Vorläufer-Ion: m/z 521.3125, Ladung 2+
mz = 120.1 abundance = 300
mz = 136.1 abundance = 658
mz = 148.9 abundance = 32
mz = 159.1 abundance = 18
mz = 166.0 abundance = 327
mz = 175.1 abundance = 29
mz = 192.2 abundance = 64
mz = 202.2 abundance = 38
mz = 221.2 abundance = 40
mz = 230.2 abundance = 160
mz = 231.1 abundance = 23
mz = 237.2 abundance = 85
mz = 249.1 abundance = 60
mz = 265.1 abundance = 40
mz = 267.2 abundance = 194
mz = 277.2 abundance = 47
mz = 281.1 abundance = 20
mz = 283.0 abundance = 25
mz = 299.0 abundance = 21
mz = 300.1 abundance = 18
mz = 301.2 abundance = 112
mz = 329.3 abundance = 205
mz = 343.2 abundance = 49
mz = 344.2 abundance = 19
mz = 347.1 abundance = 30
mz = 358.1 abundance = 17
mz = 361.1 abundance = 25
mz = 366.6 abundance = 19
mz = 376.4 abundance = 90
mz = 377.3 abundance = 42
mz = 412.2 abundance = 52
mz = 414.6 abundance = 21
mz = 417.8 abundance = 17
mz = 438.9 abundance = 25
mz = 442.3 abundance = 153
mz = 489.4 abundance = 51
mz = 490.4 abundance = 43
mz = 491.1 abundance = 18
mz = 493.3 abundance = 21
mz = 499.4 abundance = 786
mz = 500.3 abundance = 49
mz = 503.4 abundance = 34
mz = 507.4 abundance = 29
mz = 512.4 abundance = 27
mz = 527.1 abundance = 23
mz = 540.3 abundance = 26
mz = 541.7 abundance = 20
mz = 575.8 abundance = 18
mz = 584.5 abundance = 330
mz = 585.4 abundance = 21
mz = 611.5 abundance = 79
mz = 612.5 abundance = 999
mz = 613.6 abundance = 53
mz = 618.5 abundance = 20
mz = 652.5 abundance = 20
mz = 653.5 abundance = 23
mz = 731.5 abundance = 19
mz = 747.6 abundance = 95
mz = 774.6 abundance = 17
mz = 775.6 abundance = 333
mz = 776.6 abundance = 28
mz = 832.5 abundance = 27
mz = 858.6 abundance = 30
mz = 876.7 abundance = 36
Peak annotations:
ion	m/z
Imm-F	120.1
Imm-Y	136.1
y1	166.0
y2-H2O	249.1
y2	267.2
a1	301.2
b1	329.3
y3-H2O	412.2
b2	442.3
b3	499.4
b3 iso1	500.3
parent-H2O^2	512.4
a4	584.5
b4	612.5
b4 iso1	613.6
a5	747.6
b5	775.6
b5 iso1	776.6
b6-H2O	858.6
Best hit: (+229.16)-VLGIYTF
Match confidence: confident
Mods: a TMT 6/10/11-plex tag on the N-terminus | Formula: C49[13C]4H81N8[15N]O12 | Theoretical neutral mass: 1040.6109 Da | Precursor error: -0.5 ppm | Share of listed intensity explained: 75% | Bond coverage: 6 of 6 | Protein's organism: Homo sapiens | Measured neutral mass: 1040.610 Da | Peptide ends: one end was not made by the enzyme | Residues whose order the peaks leave open: none

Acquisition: The sample is from Homo sapiens. The protein sample was treated with trypsin for digestion. Mass spectrometer: Orbitrap Fusion. Fragmentation method: HCD. Fragments were measured at unit resolution, so match them within 0.5 m/z.